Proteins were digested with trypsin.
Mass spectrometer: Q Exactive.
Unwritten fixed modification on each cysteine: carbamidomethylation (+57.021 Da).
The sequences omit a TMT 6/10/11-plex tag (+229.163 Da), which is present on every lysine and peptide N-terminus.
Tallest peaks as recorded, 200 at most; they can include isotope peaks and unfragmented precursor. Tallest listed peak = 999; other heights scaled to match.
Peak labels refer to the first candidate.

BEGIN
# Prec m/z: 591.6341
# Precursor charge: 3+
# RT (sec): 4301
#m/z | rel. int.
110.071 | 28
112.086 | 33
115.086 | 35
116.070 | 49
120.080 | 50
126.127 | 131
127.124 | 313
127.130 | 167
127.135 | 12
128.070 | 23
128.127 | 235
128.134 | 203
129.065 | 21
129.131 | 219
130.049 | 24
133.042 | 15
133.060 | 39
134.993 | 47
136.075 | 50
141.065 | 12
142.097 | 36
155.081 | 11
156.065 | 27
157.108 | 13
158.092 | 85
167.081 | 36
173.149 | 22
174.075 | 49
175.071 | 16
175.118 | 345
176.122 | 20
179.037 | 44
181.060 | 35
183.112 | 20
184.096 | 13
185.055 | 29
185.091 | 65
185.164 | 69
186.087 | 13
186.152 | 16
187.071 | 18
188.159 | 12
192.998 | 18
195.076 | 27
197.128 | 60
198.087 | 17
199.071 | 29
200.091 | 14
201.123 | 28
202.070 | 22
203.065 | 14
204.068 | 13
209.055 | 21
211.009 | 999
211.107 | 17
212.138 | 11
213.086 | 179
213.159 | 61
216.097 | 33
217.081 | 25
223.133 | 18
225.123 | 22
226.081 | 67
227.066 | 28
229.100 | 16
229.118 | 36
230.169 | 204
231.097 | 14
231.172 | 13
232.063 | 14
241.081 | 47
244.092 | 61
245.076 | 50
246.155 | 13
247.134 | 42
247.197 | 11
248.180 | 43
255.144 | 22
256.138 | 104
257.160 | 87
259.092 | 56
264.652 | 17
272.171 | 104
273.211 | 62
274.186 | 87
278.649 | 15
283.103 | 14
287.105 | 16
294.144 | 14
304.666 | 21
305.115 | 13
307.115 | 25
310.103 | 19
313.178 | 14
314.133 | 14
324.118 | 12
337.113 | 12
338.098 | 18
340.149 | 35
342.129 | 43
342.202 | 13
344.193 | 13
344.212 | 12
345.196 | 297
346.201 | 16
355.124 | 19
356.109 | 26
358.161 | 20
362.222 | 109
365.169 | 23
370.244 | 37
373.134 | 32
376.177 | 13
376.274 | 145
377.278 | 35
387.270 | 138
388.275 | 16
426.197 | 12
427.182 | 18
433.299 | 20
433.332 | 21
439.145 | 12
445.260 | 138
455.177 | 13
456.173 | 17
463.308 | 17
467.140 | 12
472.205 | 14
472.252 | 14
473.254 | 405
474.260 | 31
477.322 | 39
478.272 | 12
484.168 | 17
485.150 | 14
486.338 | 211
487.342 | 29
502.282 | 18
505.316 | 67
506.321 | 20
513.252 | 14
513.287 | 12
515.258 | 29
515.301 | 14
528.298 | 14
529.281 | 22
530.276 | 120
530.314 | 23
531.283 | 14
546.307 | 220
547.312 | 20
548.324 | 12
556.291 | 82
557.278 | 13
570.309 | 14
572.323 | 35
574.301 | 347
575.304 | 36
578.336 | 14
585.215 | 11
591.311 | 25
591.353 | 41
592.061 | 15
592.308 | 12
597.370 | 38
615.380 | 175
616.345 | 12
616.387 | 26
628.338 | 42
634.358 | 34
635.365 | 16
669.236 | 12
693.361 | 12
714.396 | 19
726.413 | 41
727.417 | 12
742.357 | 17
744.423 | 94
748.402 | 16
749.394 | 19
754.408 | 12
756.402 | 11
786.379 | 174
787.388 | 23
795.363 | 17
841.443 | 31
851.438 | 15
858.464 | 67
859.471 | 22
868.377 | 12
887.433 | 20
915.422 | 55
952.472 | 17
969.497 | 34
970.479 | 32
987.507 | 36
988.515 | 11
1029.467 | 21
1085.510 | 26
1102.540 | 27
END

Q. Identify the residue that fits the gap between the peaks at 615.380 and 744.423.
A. With a residue mass of 129.043, glutamate (E) matches the gap of 129.043.

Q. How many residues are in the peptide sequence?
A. It contains 13 residues.

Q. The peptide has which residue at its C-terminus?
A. Arginine, symbol R.

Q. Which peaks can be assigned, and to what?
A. {"473.254": "b2", "574.301": "b3", "175.118": "y1", "127.124": "reporter", "345.196": "b1", "128.127": "reporter", "546.307": "a3", "129.131": "reporter", "486.338": "y4", "230.169": "intact tag", "128.134": "reporter", "213.086": "int. PD", "615.380": "y5", "786.379": "b5", "127.130": "reporter", "387.270": "y3", "445.260": "a2", "126.127": "reporter", "744.423": "y6", "257.160": "y2-NH3", "274.186": "y2", "158.092": "y1-NH3", "556.291": "b3-H2O", "185.164": "int. VI-CO", "858.464": "y7", "226.081": "int. EN-H2O", "185.091": "int. PD-CO", "213.159": "int. VI", "244.092": "int. EN", "259.092": "int. EE", "915.422": "b6", "245.076": "int. DE", "241.081": "int. EE-H2O", "342.129": "int. PDE", "726.413": "y6-H2O", "597.370": "y5-H2O", "370.244": "y3-NH3", "987.507": "y8", "575.304": "b3 M+1", "229.118": "int. EV", "340.149": "int. EEV-H2O", "969.497": "y8-H2O", "112.086": "imm(R-NH3)", "216.097": "int. EN-CO", "970.479": "y8-NH3", "373.134": "int. ENE", "474.260": "b2 M+1", "841.443": "y7-NH3", "487.342": "y4 M+1", "227.066": "int. DE-H2O", "201.123": "int. EV-CO", "1102.540": "y9", "1085.510": "y9-NH3", "616.387": "y5 M+1", "217.081": "int. DE-CO", "787.388": "b5 M+1", "859.471": "y7 M+1", "1029.467": "b7", "176.122": "y1 M+1", "547.312": "a3 M+1", "358.161": "int. EEV", "887.433": "a6", "355.124": "int. ENE-H2O", "211.107": "int. EV-H2O", "456.173": "int. PDEN", "346.201": "b1 M+1", "388.275": "y3 M+1", "231.097": "int. EE-CO", "314.133": "int. TPD", "472.205": "int. NEEV", "557.278": "b3-NH3", "342.202": "int. EVI", "231.172": "intact tag M+1", "157.108": "y1-H2O", "324.118": "int. PDE-H2O", "127.135": "reporter", "727.417": "y6-H2O M+1", "585.215": "int. PDENE", "988.515": "y8 M+1"}

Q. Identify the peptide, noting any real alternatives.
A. DQTPDENEEVIVR
Match confidence: very strong